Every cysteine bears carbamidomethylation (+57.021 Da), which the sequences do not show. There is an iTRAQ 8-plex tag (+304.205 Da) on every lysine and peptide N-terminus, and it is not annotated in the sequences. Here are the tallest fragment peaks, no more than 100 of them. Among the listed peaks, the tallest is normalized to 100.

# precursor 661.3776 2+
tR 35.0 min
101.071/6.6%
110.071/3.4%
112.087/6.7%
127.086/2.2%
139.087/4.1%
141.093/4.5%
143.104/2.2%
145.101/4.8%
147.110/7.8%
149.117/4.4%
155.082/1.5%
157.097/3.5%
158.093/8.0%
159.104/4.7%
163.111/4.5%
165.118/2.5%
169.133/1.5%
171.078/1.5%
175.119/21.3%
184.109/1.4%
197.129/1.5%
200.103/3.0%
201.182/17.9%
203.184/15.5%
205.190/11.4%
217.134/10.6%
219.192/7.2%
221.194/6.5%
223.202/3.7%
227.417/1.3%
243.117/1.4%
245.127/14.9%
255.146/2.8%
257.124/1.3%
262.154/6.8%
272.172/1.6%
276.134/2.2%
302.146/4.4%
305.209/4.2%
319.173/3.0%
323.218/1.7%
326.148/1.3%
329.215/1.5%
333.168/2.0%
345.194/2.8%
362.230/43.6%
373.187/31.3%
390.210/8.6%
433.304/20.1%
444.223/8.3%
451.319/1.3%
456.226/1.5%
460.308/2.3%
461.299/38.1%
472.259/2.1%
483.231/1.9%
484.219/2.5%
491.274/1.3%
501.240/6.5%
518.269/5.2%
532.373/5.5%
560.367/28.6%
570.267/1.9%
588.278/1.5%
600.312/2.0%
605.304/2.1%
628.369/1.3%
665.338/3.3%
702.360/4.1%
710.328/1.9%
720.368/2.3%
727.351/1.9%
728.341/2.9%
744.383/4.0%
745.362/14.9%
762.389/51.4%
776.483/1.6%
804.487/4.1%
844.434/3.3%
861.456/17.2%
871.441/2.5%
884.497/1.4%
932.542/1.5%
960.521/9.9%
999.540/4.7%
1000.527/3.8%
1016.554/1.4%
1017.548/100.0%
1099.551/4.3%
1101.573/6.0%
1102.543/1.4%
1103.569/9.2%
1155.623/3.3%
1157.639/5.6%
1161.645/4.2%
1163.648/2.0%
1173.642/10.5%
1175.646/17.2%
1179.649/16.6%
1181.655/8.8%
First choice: GVVPFQAGSR
Conf.: near certain, 99%
Mods: only the fixed ones | Molecular formula: C52[13C]7H96N17[15N]O16 | Calculated monoisotopic mass: 1320.7457 Da | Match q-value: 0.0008 | Source protein: Poly [ADP-ribose] polymerase (ZC3HAV1, A0A452G4F6) | Residues: 637-646
Assignments: 175.119 y1; 262.154 y2; 319.173 y3; 390.210 y4; 518.269 y5; 665.338 y6; 333.168 y6++; 762.389 y7; 861.456 y8; 960.521 y9; 362.230 b1; 461.299 b2; 560.367 b3; 804.487 b5; 932.542 b6; 158.093 y1-NH3; 245.127 y2-NH3; 302.146 y3-NH3; 373.187 y4-NH3; 501.240 y5-NH3; 744.383 y7-H2O; 745.362 y7-NH3; 844.434 y8-NH3; 472.259 y9-NH3++; 433.304 a2; 532.373 a3; 169.133 VP-CO internal; 197.129 VP internal; 200.103 QA internal; 257.124 QAG internal; 276.134 FQ internal; 444.223 PFQA internal; 588.278 PFQAGS internal; 101.071 imm. Q; 112.087 imm. R-NH3; 305.209 intact tag

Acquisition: Sample from Capra hircus. Sample conditions: strain: Anhui white goat; material: ovary; itraq mix: prepubertal and pubertal ovaries. The protein sample was treated with trypsin for digestion. The instrument in this experiment was Q Exactive HF.